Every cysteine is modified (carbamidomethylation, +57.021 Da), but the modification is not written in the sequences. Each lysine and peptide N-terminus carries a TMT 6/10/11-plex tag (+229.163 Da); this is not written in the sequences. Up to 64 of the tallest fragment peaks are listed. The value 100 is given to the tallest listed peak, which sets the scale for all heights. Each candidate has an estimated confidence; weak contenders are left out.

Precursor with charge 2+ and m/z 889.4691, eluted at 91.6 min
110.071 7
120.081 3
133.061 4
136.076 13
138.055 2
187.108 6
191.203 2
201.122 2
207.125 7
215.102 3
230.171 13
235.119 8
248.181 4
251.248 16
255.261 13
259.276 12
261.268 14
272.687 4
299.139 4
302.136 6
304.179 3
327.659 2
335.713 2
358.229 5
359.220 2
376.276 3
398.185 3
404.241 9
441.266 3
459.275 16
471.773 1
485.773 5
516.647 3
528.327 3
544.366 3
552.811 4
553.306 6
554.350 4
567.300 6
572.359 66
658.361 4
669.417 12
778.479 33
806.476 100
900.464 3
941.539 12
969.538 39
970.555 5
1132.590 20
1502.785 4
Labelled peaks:
- y1, 133.061
- b1, 358.229
- b2, 459.275
- b3, 572.359
- b4, 669.417
- b5, 806.476
- b6, 969.538
- b7, 1132.590
- y2-NH3, 215.102
- b2-H2O, 441.266
- b3-H2O, 554.350
- a3, 544.366
- a5, 778.479
- a6, 941.539
- int. SV, 187.108
- int. LS, 201.122
- int. PH-CO, 207.125
- int. PH, 235.119
- int. SVD, 302.136
- int. PHY, 398.185
- H immonium, 110.071
- Y immonium, 136.076
- tag ion, 230.171
Candidate peptides:
- QTIPHYYLSVDVN [confident, 99%]
Modifications: only the fixed ones
Molecular formula: C79[13C]4H125N18[15N]O24
Theoretical neutral mass: 1776.9249 Da
Explained intensity: 74%
Bond coverage: 8 of 12
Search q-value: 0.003
Protein match: Dihydrolipoyllysine-residue acetyltransferase component of pyruvate dehydrogenase complex, mitochondrial (Dlat, Q8BMF4)
Position in protein: 436-448
Observed mass: 1776.924 Da
Order not fixed by the main ion series: L8-V12

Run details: This sample is of Mus musculus origin. Organoids lysed in NTEN buffer with protease/phosphatase inhibitors; immunoprecipitation with MED1, MED12, ARID1A or IgG on Protein A/G Dynabeads; TMT isobaric labelling; MS2 acquisition on Orbitrap Exploris 480. Recorded for this sample: material: small intestinal organoids. For digestion, trypsin was used. Instrument | Orbitrap Exploris 480.